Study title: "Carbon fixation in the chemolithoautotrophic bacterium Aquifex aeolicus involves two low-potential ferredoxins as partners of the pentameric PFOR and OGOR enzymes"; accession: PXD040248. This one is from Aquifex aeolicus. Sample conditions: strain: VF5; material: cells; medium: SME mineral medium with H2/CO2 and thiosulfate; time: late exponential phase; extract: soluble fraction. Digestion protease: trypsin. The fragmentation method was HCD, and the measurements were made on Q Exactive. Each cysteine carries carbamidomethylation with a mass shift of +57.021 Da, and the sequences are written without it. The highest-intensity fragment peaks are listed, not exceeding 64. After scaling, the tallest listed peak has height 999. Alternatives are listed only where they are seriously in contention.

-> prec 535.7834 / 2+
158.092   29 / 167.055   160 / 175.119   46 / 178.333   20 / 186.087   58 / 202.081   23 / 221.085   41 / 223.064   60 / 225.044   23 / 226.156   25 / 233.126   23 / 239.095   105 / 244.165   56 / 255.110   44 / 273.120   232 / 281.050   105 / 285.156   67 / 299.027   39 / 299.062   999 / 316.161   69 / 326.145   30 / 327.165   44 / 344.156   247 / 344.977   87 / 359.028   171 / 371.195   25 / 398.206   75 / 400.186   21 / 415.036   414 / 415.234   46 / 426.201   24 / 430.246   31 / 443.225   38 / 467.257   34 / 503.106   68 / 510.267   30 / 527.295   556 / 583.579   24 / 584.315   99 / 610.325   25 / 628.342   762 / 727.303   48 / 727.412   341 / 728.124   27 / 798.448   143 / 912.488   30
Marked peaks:
- y1-NH3+, 158.092
- y1+, 175.119
- internal NA, 186.087
- internal SN, 202.081
- b3-H2O+, 255.110
- b3+, 273.120
- internal NAV, 285.156
- y3-NH3+, 316.161
- b4-H2O+, 326.145
- b4+, 344.156
- b5-NH3+, 426.201
- b5+, 443.225
- y5-NH3+, 510.267
- y5+, 527.295
- y6-H2O+, 610.325
- y6+, 628.342
- y7+, 727.412
- y8+, 798.448
- y9+, 912.488
Proposed peptide: ASNAVTPPTGR - near certain, 99%
Formula: C44H75N15O16; Theoretical neutral mass: 1069.5516 Da; Explained intensity: 49%; Cleavages seen: 6 of 10; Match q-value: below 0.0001; Protein match: Transcription termination factor Rho (rho, O67031); Taxon: Aquifex aeolicus; Order not fixed by the main ion series: A1-S2, P7-G10